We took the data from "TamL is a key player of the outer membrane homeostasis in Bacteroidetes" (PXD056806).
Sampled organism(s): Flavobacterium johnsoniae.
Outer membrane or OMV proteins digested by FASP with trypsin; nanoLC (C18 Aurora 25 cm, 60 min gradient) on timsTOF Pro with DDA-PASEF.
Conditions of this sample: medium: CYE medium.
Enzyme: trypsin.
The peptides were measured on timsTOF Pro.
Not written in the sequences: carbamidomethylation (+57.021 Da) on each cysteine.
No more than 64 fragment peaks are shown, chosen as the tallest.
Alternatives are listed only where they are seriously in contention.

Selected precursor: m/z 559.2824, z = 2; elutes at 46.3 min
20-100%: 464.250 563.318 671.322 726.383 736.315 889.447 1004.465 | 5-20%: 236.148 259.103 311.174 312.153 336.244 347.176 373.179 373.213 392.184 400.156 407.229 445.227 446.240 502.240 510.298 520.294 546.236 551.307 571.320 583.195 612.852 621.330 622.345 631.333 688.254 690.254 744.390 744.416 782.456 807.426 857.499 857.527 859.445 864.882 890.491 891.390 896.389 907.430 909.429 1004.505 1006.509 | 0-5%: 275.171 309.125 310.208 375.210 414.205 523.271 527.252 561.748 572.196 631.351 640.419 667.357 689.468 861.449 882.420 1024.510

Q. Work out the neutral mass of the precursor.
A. Multiplying (m/z − 1.00728) by 2 gives a neutral mass of 1116.550 Da.

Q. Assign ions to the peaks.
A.
407.229,y3 +PYK
464.250,y4 +G
563.318,y5 +V
726.383,y6 +Y
889.447,y7 +Y
445.227,y7^2
1004.465,y8 +D
392.184,b3 +IDY
446.240,y4-H2O

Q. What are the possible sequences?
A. IDYYVGPYK
Confidence: high, 99%

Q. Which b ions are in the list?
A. b3.

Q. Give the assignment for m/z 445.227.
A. Assignment for m/z 445.227: y7^2, i.e. the last 7 residues (YYVGPYK), charge 2+.